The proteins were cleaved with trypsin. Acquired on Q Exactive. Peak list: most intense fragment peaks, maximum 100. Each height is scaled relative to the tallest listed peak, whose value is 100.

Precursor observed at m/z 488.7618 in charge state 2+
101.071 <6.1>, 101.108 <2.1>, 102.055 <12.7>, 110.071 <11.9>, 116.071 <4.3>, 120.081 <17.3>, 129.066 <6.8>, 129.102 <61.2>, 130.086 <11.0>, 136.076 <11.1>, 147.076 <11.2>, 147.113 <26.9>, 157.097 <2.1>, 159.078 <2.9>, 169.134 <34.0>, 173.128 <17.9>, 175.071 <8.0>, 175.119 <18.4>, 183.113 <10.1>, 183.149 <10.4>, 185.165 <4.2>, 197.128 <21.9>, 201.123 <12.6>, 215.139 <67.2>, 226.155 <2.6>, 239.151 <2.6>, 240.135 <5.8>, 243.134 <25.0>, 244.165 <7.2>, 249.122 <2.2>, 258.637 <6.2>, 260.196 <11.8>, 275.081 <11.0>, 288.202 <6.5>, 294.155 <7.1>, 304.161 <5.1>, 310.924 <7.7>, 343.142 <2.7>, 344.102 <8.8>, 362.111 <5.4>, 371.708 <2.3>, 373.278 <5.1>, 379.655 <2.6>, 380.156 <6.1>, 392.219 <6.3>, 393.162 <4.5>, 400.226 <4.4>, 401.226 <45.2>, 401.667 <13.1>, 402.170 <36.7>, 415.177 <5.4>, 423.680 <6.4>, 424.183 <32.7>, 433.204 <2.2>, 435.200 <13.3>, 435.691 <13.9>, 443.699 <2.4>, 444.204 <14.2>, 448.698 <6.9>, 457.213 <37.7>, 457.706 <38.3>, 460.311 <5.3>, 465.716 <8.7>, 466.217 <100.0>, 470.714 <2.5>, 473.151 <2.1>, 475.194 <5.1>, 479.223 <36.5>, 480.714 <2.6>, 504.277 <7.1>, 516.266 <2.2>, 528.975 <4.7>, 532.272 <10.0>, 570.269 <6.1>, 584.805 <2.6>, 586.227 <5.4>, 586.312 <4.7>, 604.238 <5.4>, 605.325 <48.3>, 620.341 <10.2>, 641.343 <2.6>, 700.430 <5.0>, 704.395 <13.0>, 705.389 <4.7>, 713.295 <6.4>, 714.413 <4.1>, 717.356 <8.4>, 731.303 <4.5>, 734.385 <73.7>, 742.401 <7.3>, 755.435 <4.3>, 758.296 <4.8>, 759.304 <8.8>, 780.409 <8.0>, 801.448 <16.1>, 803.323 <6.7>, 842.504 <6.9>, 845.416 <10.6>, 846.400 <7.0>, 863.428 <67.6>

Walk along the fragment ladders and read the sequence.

Precursor record: m/z 488.7618 | charge 2+ | neutral mass 975.509 Da.

We read the y series from the C-terminus, starting from water plus a proton (19.018):
y1 147.113: +128.095 = K
y2 260.196: +113.083 = L/I
y3 373.278: +113.082 = L/I
y4 460.311: +87.033 = S
y5 620.341: +160.030 = C(+57.02)
y6 734.385: +114.044 = N
y7 863.428: +129.043 = E
From the last y ion to the intact peptide (MH+): 113.09 = L/I

b ladder as read from the N-terminus, with a proton (1.007) as the base:
b2 243.134: +242.127 = a gap that could be E + L/I, or K + N
b(n) 604.238: +361.104 = a stretch that the mass alone does not identify
What remains between the final b ion and the whole peptide (MH+, less water)? 354.27 = a stretch that the mass alone does not identify

The assignment is IENC(+57.02)SIIK, and calculation gives its mass as 975.506 Da. The steps do not tell L from I, so the letters chosen there are not shown by the ladders.

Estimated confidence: 0.99
Marked peaks:
y1+	147.11
y2+	260.20
y3+	373.28
y4+	460.31
y5+	620.34
y6+	734.39
y7+	863.43
b2+	243.13
b5+	604.24
y1-H2O+	129.10
y1-NH3+	130.09
y6-NH3+	717.36
y7-H2O+	845.42
y7-NH3+	846.40
b5-H2O+	586.23
a2+	215.14
int(NC(+57.02)S-H2O)	344.10
int(NC(+57.02)S)	362.11
int(NC(+57.02)SI)	475.19
imm(K)	101.11
imm(E)	102.06